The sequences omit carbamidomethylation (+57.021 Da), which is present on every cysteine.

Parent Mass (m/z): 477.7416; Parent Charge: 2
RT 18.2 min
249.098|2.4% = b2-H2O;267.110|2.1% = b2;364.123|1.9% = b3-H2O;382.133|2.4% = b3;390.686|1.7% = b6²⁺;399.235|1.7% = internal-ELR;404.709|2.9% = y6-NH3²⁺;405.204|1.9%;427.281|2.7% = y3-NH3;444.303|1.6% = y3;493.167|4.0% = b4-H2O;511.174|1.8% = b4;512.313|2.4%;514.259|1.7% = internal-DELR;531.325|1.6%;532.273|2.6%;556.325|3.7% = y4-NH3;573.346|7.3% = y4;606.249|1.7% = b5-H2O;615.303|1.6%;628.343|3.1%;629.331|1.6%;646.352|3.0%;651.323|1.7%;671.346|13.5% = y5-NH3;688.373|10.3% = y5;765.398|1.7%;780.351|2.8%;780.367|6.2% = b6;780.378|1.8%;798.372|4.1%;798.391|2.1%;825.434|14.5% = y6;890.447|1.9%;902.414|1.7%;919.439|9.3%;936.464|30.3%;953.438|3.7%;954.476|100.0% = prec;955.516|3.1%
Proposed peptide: EHDELRR (firm, 99%)
Monoisotopic mass: 953.4679 Da | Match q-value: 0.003 | Source protein: Acetyl-coenzyme A carboxylase carboxyl transferase subunit beta (accD, A0A3M7LE86) | Location: 38-44 | Observed mass: 953.469 Da | Peptide ends: one end was not made by the enzyme | Order taken from the database: L5-R6

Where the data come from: The biological material was derived from Chryseobacterium nematophagum. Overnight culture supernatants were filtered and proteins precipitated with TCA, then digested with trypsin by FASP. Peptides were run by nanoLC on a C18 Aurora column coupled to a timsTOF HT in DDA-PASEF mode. The sample: material: culture supernatant (secreted proteins); time: overnight culture; extract: TCA precipitation. enzyme=trypsin. Run on timsTOF HT.